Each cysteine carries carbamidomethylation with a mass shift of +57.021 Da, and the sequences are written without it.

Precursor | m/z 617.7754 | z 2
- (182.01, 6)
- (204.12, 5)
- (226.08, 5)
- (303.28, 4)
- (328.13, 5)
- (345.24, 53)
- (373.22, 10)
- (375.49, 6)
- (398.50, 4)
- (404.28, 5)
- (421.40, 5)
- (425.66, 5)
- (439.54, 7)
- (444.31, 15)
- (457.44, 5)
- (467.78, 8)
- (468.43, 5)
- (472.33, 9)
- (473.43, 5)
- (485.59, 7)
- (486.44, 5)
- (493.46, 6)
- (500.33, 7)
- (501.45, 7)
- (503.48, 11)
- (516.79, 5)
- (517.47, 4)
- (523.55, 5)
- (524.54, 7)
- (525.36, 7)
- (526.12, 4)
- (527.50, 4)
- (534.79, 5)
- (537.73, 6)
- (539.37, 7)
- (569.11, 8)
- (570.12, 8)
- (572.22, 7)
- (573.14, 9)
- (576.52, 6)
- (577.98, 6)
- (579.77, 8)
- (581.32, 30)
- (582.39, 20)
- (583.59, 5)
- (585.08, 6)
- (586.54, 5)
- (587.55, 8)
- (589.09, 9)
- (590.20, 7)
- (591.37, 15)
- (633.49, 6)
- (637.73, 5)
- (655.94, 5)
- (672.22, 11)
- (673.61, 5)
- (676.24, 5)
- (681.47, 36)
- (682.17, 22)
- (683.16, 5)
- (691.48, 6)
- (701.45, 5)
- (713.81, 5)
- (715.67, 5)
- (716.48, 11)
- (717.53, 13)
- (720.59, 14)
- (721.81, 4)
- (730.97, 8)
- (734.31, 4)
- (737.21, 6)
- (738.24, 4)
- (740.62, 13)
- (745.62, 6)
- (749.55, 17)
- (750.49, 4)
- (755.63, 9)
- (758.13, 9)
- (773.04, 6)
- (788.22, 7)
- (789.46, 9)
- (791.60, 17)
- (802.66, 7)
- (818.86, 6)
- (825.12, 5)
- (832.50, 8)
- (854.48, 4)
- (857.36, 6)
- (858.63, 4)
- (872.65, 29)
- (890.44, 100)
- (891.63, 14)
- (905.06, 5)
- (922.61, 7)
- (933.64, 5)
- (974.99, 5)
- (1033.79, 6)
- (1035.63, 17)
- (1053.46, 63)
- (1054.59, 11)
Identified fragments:
791.60,y6
890.44,y7
345.24,b2
444.31,b3
591.37,b4
872.65,y7-H2O
891.63,y7 isotope
Rank 1: TY(ph)VM(ox)EVK(ac)GK(ac) - moderate / T(ph)YVM(ox)EVK(ac)GK(ac) - very weak / (ac)-T(ph)YVM(ox)EVK(ac)GK - very weak
Neutral mass: 1233.536 Da

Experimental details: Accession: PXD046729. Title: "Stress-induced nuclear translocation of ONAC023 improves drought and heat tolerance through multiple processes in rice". Sample from Oryza sativa. Sample details: strain: Zhonghua 11 (japonica); material: seedlings; extract: anti-FLAG immunoprecipitation, in-gel trypsin digest. The instrument used was LTQ Orbitrap Velos. Fragment masses are of low resolution, good to about 0.5 m/z.